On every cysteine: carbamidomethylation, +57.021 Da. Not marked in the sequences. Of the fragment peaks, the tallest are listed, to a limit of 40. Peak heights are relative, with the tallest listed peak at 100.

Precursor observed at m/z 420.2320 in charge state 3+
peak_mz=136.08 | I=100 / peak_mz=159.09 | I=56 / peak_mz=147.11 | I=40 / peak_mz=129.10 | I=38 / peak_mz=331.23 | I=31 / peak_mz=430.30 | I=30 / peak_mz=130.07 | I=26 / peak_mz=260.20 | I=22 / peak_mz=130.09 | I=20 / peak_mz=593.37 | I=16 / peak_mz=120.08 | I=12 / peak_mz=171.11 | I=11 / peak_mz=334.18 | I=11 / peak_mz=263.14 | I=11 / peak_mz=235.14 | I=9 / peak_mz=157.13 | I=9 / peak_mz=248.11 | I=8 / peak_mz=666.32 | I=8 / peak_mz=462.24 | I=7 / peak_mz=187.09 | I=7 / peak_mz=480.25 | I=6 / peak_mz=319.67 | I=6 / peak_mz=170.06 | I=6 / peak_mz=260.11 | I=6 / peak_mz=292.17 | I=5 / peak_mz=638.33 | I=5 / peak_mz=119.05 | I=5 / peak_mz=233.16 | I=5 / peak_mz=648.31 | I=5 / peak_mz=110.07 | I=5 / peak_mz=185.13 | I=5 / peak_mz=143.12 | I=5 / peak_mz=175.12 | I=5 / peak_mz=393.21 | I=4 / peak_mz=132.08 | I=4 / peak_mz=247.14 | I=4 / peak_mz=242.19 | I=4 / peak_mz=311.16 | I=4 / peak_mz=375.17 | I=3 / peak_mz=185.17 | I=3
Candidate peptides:
* KYTSWYVALK: 0.99
Modified residues: none
Elemental formula: C62H91N13O15
Theoretical neutral mass: 1257.6758 Da
Explained intensity: 81%
Stretches of unproven order: K1-Y2
Peak annotations:
immonium Y: 136.08
immonium W: 159.09
y1: 147.11
y1-H2O: 129.10
y3: 331.23
y4: 430.30
y2: 260.20
y1-NH3: 130.09
y5: 593.37
int. VA: 171.11
int. YVA: 334.18
int. YV: 263.14
int. YV-CO: 235.14
int. AL-CO: 157.13
b5: 666.32
b4-H2O: 462.24
b4: 480.25
b2: 292.17
a5: 638.33
b5-H2O: 648.31
int. AL: 185.13
int. VA-CO: 143.12
b3: 393.21
y2-H2O: 242.19

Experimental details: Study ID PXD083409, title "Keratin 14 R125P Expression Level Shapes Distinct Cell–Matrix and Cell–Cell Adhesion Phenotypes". The sample analysed here came from Homo sapiens. The sample: material: integrin adhesion complexes from keratinocytes; time: 72 h culture; extract: DTBP-crosslinked integrin adhesion complex isolation, in-gel trypsin digestion. Proteins were subjected to digestion with trypsin. Source instrument: Q Exactive HF.